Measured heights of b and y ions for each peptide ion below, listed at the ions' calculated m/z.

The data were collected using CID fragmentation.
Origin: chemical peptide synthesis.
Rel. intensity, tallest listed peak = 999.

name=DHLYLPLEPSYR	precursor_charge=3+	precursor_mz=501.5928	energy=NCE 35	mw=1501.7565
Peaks
1165.589=1 = b(10)
981.504=185 = b(8)
974.531=1 = y(8)
861.446=9 = y(7)
852.461=154 = b(7)
764.394=25 = y(6)
739.377=51 = b(6)
694.372=1 = y(11)^2+
664.830=2 = b(11)^2+
651.310=188 = y(5)
642.325=337 = b(5)
625.843=4 = y(10)^2+
583.298=7 = b(10)^2+
569.301=5 = y(9)^2+
539.782=12 = b(9)^2+
529.241=27 = b(4)
522.267=999 = y(4)
487.769=8 = y(8)^2+
431.227=192 = y(7)^2+
425.214=96 = y(3)
370.192=323 = b(6)^2+
366.177=26 = b(3)
338.182=31 = y(2)
326.158=59 = y(5)^2+
321.666=8 = b(5)^2+
265.124=1 = b(4)^2+
261.637=572 = y(4)^2+
253.093=13 = b(2)
213.111=2 = y(3)^2+
183.592=9 = b(3)^2+
175.119=19 = y(1)
169.595=1 = y(2)^2+

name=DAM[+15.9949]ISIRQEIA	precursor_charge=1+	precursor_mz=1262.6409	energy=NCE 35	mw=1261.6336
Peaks
1173.593=253 = b(10)
1147.614=999 = y(10)
1076.577=23 = y(9)
1060.509=246 = b(9)
931.467=60 = b(8)
929.541=47 = y(8)
816.457=45 = y(7)
803.408=60 = b(7)
729.425=35 = y(6)
647.307=2 = b(6)
616.341=21 = y(5)
534.223=3 = b(5)
460.240=2 = y(4)
447.191=2 = b(4)

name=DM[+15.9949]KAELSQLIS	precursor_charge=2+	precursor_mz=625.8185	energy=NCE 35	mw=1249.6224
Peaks
1145.587=2 = b(10)
1032.503=198 = b(9)
988.567=16 = y(9)
919.419=57 = b(8)
860.472=11 = y(8)
791.360=45 = b(7)
789.435=14 = y(7)
704.328=169 = b(6)
660.393=28 = y(6)
591.244=62 = b(5)
573.297=999 = b(10)^2+
568.305=10 = y(10)^2+
547.309=67 = y(5)
516.755=506 = b(9)^2+
494.787=6 = y(9)^2+
462.202=16 = b(4)
460.277=45 = y(4)
460.213=45 = b(8)^2+
396.184=2 = b(7)^2+
391.165=40 = b(3)
332.218=11 = y(3)
296.126=1 = b(5)^2+
263.070=11 = b(2)
219.134=21 = y(2)

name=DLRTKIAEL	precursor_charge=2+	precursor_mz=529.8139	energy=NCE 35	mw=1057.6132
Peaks
943.594=1 = y(8)
927.526=55 = b(8)
830.509=35 = y(7)
798.483=489 = b(7)
727.446=465 = b(6)
674.408=72 = y(6)
614.362=280 = b(5)
573.361=23 = y(5)
486.267=105 = b(4)
464.267=999 = b(8)^2+
445.266=49 = y(4)
415.758=351 = y(7)^2+
399.745=102 = b(7)^2+
385.219=184 = b(3)
364.227=51 = b(6)^2+
332.182=82 = y(3)
307.685=13 = b(5)^2+
287.184=3 = y(5)^2+
261.145=58 = y(2)
243.637=317 = b(4)^2+
229.118=30 = b(2)

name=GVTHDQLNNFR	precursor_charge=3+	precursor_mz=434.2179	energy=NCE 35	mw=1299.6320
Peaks
979.459=2 = b(9)
906.443=3 = y(7)
865.416=8 = b(8)
791.416=1 = y(6)
751.373=68 = b(7)
663.357=71 = y(5)
638.289=130 = b(6)
622.313=23 = y(10)^2+
572.778=999 = y(9)^2+
550.273=842 = y(4)
522.255=63 = y(8)^2+
510.231=66 = b(5)
490.233=133 = b(9)^2+
436.230=31 = y(3)
433.212=2 = b(8)^2+
396.212=291 = y(6)^2+
395.204=84 = b(4)
376.190=465 = b(7)^2+
332.182=103 = y(5)^2+
322.187=209 = y(2)
319.648=70 = b(6)^2+
275.640=106 = y(4)^2+
258.145=27 = b(3)
218.619=17 = y(3)^2+
198.106=10 = b(4)^2+
175.119=186 = y(1)
161.597=4 = y(2)^2+
157.097=126 = b(2)

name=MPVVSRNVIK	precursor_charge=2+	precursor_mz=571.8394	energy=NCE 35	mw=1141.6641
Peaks
1011.631=27 = y(9)
996.566=336 = b(9)
914.578=999 = y(8)
883.482=213 = b(8)
815.510=350 = y(7)
784.413=392 = b(7)
716.441=122 = y(6)
670.370=422 = b(6)
629.409=145 = y(5)
514.269=424 = b(5)
506.319=565 = y(9)^2+
473.308=272 = y(4)
442.245=598 = b(8)^2+
427.237=645 = b(4)
408.259=148 = y(7)^2+
392.710=118 = b(7)^2+
359.265=315 = y(3)
335.689=88 = b(6)^2+
328.169=164 = b(3)
315.208=82 = y(5)^2+
260.197=166 = y(2)
229.101=842 = b(2)

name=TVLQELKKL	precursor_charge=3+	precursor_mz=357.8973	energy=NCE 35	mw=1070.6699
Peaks
812.488=1 = b(7)
758.477=1 = y(6)
684.393=1 = b(6)
630.419=4 = y(5)
571.309=2 = b(5)
501.376=1 = y(4)
485.818=41 = y(8)^2+
442.266=1 = b(4)
436.284=999 = y(7)^2+
388.292=1 = y(3)
379.742=19 = y(6)^2+
315.713=1 = y(5)^2+
314.207=2 = b(3)
260.197=1 = y(2)
251.192=12 = y(4)^2+
201.123=103 = b(2)
194.650=1 = y(3)^2+
132.102=1 = y(1)

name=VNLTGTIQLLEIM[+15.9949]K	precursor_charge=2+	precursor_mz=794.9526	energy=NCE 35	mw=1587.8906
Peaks
1489.829=2 = y(13)
1442.792=99 = b(13)
1375.786=55 = y(12)
1295.757=89 = b(12)
1262.702=277 = y(11)
1182.673=176 = b(11)
1161.655=402 = y(10)
1104.633=101 = y(9)
1053.630=513 = b(10)
1003.586=207 = y(8)
940.546=140 = b(9)
890.502=436 = y(7)
827.462=58 = b(8)
762.443=284 = y(6)
745.418=49 = y(13)^2+
699.404=85 = b(7)
688.397=271 = y(12)^2+
649.359=263 = y(5)
631.855=24 = y(11)^2+
586.320=46 = b(6)
581.331=8 = y(10)^2+
552.820=9 = y(9)^2+
536.275=999 = y(4)
502.296=3 = y(8)^2+
485.272=14 = b(5)
428.250=61 = b(4)
407.232=199 = y(3)
327.203=60 = b(3)
294.148=64 = y(2)

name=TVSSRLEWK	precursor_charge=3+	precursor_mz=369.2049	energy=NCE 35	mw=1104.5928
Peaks
773.415=1 = b(7)
731.420=1 = y(5)
575.319=1 = y(4)
531.289=1 = b(5)
502.780=27 = y(8)^2+
480.251=3 = b(8)^2+
462.235=1 = y(3)
453.246=999 = y(7)^2+
409.730=9 = y(6)^2+
387.211=2 = b(7)^2+
375.187=1 = b(4)
333.192=25 = y(2)
288.163=2 = y(4)^2+
288.155=2 = b(3)
266.148=1 = b(5)^2+
201.123=93 = b(2)
167.100=1 = y(2)^2+
147.113=3 = y(1)

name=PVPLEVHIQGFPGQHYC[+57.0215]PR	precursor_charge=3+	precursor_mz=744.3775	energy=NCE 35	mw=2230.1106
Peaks
1695.817=14 = y(14)
1499.801=3 = b(14)
1346.606=81 = y(11)
1314.720=67 = b(12)
1218.547=195 = y(10)
1217.668=318 = b(11)
1161.526=58 = y(9)
1070.599=54 = b(10)
1067.536=221 = y(18)^2+
1014.457=660 = y(8)
1013.578=184 = b(9)
980.480=166 = b(17)^2+
969.476=427 = y(16)^2+
917.405=217 = y(7)
912.934=344 = y(15)^2+
900.465=260 = b(16)^2+
885.519=306 = b(8)
860.383=306 = y(6)
848.412=965 = y(14)^2+
818.933=250 = b(15)^2+
798.878=595 = y(13)^2+
772.435=277 = b(7)
750.404=50 = b(14)^2+
732.325=949 = y(5)
730.349=944 = y(12)^2+
686.375=179 = b(13)^2+
673.807=999 = y(11)^2+
657.864=457 = b(12)^2+
635.376=442 = b(6)
609.777=849 = y(10)^2+
609.338=849 = b(11)^2+
595.266=500 = y(4)
581.267=467 = y(9)^2+
536.308=205 = b(5)
507.732=730 = y(8)^2+
459.206=92 = y(7)^2+
443.263=87 = b(8)^2+
432.202=183 = y(3)
430.695=37 = y(6)^2+
407.265=117 = b(4)
366.666=59 = y(5)^2+
298.136=57 = y(4)^2+
294.181=77 = b(3)
272.172=145 = y(2)

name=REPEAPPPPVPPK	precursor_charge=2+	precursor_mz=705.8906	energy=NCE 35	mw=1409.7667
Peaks
1264.668=2 = b(12)
1254.673=11 = y(12)
1167.616=6 = b(11)
1125.630=41 = y(11)
1070.563=999 = b(10)
1028.578=1 = y(10)
971.495=5 = b(9)
899.535=39 = y(9)
874.442=12 = b(8)
828.498=63 = y(8)
777.389=18 = b(7)
731.445=20 = y(7)
680.336=27 = b(6)
634.392=25 = y(6)
632.838=19 = b(12)^2+
627.840=2 = y(12)^2+
584.311=74 = b(11)^2+
583.283=97 = b(5)
563.319=6 = y(11)^2+
537.340=10 = y(5)
535.785=30 = b(10)^2+
514.792=6 = y(10)^2+
512.246=69 = b(4)
486.251=38 = b(9)^2+
450.271=2 = y(9)^2+
440.287=5 = y(4)
437.725=42 = b(8)^2+
414.753=2 = y(8)^2+
389.198=41 = b(7)^2+
383.204=2 = b(3)
366.226=2 = y(7)^2+
341.218=536 = y(3)
340.672=15 = b(6)^2+
286.151=21 = b(2)
244.166=78 = y(2)